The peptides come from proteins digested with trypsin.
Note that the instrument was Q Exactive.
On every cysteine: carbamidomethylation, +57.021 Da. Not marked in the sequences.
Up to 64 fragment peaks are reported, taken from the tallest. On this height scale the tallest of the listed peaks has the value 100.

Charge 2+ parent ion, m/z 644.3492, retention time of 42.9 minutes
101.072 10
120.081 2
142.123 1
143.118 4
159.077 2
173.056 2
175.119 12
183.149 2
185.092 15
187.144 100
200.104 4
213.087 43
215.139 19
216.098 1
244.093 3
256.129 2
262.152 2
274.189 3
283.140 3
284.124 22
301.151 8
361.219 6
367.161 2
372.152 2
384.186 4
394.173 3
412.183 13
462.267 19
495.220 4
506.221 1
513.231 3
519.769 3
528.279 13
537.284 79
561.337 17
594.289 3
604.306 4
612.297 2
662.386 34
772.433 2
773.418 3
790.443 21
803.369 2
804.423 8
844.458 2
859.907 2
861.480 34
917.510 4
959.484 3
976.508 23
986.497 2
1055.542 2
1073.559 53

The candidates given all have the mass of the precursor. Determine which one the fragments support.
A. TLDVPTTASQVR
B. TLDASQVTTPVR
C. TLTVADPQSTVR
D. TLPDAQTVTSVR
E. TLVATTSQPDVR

Answer: D
Matched b and y ion counts: 5 for A, 5 for B, 6 for C, 12 for D and 5 for E.

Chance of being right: 99%
Peak assignments:
* 187.14 = a(2)
* 537.28 = y(10)++
* 1073.56 = y(10)
* 213.09 = int PD
* 662.39 = y(6)
* 861.48 = y(8)
* 976.51 = y(9)
* 284.12 = int PDA
* 790.44 = y(7)
* 462.27 = y(4)
* 215.14 = b(2)
* 561.34 = y(5)
* 185.09 = int PD-CO
* 412.18 = int PDAQ
* 528.28 = y(10)-H2O++
* 175.12 = y(1)
* 101.07 = imm(Q)
* 301.15 = int AQT
* 361.22 = y(3)
* 200.10 = int AQ
* 283.14 = int AQT-H2O
* 274.19 = y(2)
* 959.48 = y(9)-NH3
* 773.42 = y(7)-NH3
* 513.23 = int PDAQT
* 844.46 = y(8)-NH3
* 1055.54 = y(10)-H2O
* 612.30 = int PDAQTV
* 772.43 = y(7)-H2O